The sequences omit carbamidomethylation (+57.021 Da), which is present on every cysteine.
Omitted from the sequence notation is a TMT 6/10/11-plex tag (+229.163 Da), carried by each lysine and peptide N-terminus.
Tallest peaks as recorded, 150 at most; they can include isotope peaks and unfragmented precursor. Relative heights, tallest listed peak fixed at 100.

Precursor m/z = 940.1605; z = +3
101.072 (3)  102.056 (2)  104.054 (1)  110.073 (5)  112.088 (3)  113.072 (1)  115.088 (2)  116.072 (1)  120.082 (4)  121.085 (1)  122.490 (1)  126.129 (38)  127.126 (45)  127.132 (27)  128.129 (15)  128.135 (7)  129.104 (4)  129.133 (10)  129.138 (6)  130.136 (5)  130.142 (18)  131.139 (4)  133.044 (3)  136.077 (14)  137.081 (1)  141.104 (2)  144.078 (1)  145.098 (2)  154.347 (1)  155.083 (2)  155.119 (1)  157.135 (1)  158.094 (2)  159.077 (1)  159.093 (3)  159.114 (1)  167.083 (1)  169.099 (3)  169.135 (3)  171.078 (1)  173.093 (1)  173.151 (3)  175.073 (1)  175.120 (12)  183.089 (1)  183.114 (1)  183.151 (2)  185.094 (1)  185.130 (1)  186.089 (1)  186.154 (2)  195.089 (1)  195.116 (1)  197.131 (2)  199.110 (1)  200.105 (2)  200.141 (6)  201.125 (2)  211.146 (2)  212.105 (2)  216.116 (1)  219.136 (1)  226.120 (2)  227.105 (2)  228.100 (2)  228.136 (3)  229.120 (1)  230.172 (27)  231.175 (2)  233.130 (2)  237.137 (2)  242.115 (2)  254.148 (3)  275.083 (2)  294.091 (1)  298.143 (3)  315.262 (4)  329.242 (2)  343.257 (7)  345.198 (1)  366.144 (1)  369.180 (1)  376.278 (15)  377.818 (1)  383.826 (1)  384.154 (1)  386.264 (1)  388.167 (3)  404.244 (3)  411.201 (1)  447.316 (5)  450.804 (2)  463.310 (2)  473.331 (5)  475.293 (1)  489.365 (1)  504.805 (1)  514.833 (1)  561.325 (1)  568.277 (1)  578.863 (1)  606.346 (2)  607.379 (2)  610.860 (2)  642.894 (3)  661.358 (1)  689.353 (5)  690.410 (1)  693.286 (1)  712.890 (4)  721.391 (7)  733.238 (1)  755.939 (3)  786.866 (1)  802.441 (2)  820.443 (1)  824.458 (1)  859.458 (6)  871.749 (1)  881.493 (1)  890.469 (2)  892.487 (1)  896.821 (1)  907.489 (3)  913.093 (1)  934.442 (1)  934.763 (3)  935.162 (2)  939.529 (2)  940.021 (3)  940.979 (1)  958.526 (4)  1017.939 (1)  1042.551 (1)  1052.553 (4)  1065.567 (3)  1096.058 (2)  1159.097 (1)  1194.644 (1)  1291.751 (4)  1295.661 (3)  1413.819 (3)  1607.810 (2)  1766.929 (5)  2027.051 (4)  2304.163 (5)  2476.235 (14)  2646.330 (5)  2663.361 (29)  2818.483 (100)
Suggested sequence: LCGELGVPRPVACQPYYNLLNR, probability 0.90
Modified residues: only the fixed ones
Molecular formula: C122[13C]4H201N34[15N]O34S2
Theoretical neutral mass: 2817.4621 Da
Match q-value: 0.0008
From protein: Aldo/keto reductase (H16_B2508, Q0JY84)
Species: Cupriavidus necator
Neutral mass: 2817.460 Da
Peak labels:
mz,ion
2818.483,precursor
127.126,reporter ion
126.129,reporter ion
230.172,intact tag
127.132,reporter ion
130.142,reporter ion
128.129,reporter ion
136.077,imm(Y)
2476.235,y21
175.120,y1
129.133,reporter ion
128.135,reporter ion
343.257,b1
129.138,reporter ion
859.458,b6
130.136,reporter ion
689.353,b4
2304.163,b18
1766.929,b14
131.139,reporter ion
315.262,a1
958.526,b7
1052.553,y8
2027.051,b16
112.088,imm(R-NH3)
1065.567,y18 2+
101.072,imm(Q)
133.044,imm(C(cam))
231.175,intact tag isotope
1607.810,y13
802.441,b5
102.056,imm(E)
158.094,y1-NH3
606.346,b9 2+
475.293,a2
661.358,a4
137.081,imm(Y) isotope

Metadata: The sample comes from Cupriavidus necator H16. Sample conditions: strain: H16; material: cells. Proteins were subjected to digestion with trypsin. The instrument used was Q Exactive. These are deconvoluted peaks, so an ion of higher charge, the precursor included, can appear at its 1+ m/z.